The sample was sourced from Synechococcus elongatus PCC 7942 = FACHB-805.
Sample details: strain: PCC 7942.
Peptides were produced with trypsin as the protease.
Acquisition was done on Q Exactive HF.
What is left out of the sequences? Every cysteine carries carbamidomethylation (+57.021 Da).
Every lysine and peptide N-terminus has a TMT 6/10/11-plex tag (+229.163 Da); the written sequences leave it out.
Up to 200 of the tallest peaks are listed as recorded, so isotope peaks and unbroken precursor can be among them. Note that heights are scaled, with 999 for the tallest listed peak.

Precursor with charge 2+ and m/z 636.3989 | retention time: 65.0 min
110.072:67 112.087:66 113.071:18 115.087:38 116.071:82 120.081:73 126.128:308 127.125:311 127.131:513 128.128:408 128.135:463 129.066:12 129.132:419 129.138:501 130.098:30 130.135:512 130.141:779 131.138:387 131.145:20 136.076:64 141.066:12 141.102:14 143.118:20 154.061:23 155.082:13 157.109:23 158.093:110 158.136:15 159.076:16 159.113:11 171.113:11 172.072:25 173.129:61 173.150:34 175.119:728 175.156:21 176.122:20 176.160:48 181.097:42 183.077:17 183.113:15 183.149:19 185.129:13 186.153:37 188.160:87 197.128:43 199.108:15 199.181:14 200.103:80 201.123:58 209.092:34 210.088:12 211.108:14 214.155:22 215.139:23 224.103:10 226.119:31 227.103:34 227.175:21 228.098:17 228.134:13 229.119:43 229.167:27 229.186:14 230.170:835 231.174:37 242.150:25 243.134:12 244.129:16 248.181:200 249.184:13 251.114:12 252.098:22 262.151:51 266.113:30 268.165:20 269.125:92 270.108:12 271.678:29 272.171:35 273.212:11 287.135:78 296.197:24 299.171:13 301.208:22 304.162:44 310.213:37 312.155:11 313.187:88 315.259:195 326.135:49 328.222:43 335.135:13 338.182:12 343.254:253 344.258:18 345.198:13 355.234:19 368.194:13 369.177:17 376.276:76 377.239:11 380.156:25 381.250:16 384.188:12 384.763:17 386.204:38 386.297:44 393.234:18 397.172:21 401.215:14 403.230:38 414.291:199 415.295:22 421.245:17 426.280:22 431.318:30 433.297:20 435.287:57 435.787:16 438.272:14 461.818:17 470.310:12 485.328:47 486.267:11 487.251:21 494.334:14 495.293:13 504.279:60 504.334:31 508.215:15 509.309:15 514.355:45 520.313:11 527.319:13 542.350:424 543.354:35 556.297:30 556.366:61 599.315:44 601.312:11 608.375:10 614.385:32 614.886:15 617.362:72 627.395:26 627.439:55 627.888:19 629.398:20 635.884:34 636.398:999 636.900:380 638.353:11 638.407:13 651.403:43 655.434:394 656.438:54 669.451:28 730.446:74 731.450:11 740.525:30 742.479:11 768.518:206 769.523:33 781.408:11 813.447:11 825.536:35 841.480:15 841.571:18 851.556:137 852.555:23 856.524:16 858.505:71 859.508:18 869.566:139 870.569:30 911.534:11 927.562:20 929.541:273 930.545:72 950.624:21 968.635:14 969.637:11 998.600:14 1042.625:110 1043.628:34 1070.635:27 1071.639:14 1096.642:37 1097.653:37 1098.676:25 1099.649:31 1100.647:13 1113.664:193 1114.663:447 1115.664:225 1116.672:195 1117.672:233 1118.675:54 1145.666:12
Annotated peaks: 175.119 is y1 +R; 304.162 is y2 +E; 403.230 is y3 +V; 504.279 is y4 +T; 617.362 is y5 +L; 730.446 is y6 +L; 858.505 is y7 +Q; 929.541 is y8 +A; 343.254 is b1 +L; 414.291 is b2 +A; 542.350 is b3 +Q; 655.434 is b4 +L; 768.518 is b5 +L; 869.566 is b6 +T; 968.635 is b7 +V; 157.109 is y1-H2O; 158.093 is y1-NH3; 287.135 is y2-NH3; 386.204 is y3-NH3; 486.267 is y4-H2O; 487.251 is y4-NH3; 244.129 is y4-NH3++; 841.480 is y7-NH3; 421.245 is y7-NH3++; 911.534 is y8-H2O; 638.407 is b4-NH3; 851.556 is b6-H2O; 950.624 is b7-H2O; 315.259 is a1; 386.297 is a2; 514.355 is a3; 627.439 is a4; 740.525 is a5; 841.571 is a6; 627.395 is prec-H2O++; 627.888 is prec-NH3++; 636.398 is prec++; 173.129 is internal-TV-CO; 183.113 is internal-TV-H2O; 197.128 is internal-LT-H2O; 199.181 is internal-LL-CO; 200.103 is internal-AQ; 201.123 is internal-TV; 211.108 is internal-VE-H2O; 214.155 is internal-QL-CO; 215.139 is internal-LT; 227.175 is internal-LL; 229.119 is internal-VE; 242.150 is internal-QL; 310.213 is internal-LLT-H2O; 313.187 is internal-AQL; 328.222 is internal-LLT; 355.234 is internal-QLL; 112.087 is Imm-R-NH3; 230.170 is whole tag; 126.128 is tag reporter; 127.125 is tag reporter; 127.131 is tag reporter; 128.128 is tag reporter; 128.135 is tag reporter; 129.132 is tag reporter; 129.138 is tag reporter; 130.135 is tag reporter; 130.141 is tag reporter; 131.138 is tag reporter; 131.145 is tag reporter; 176.122 is y1 13C; 231.174 is whole tag 13C; 344.258 is b1 13C; 415.295 is b2 13C; 543.354 is b3 13C; 636.900 is prec++ 13C; 656.438 is b4 13C; 731.450 is y6 13C; 769.523 is b5 13C; 852.555 is b6-H2O 13C; 859.508 is y7 13C; 870.569 is b6 13C; 930.545 is y8 13C; 969.637 is b7 13C
Suggested sequence: LAQLLTVER
Estimated confidence: firm, 99%
Chemical formula: C54[13C]4H103N14[15N]O16 | Calculated monoisotopic mass: 1270.7812 Da | Error: +1.6 ppm | Bonds covered: 8 of 8 | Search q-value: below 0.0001 | Organism: Synechococcus elongatus | Observed mass: 1270.783 Da | Order not fixed by the main ion series: none